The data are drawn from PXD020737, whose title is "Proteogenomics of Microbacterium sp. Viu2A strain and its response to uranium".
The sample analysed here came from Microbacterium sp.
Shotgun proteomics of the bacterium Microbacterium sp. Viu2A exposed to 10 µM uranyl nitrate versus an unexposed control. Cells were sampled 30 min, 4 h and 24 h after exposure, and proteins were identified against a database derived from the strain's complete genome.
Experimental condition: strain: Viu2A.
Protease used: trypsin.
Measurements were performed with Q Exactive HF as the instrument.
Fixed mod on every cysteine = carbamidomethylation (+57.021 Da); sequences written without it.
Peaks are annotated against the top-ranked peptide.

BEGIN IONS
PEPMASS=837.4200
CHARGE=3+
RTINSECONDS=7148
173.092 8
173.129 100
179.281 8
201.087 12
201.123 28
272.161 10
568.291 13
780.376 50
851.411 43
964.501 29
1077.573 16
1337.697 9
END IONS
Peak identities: 173.092 int(AT), 173.129 a(2), 201.087 int(AE), 201.123 b(2), 272.161 b(3), 568.291 y(4), 780.376 y(6), 851.411 y(7), 964.501 y(8), 1077.573 y(9), 1337.697 y(11)
Rank 1: TVAEATEWADVIM(ox)ILAPDQHQR
Posterior probability: 90%
PTMs: oxidation on M13
Molecular formula: C109H172N30O36S
Calculated monoisotopic mass: 2509.2271 Da
Explained intensity: 97%
Cleavages seen: 8 of 21
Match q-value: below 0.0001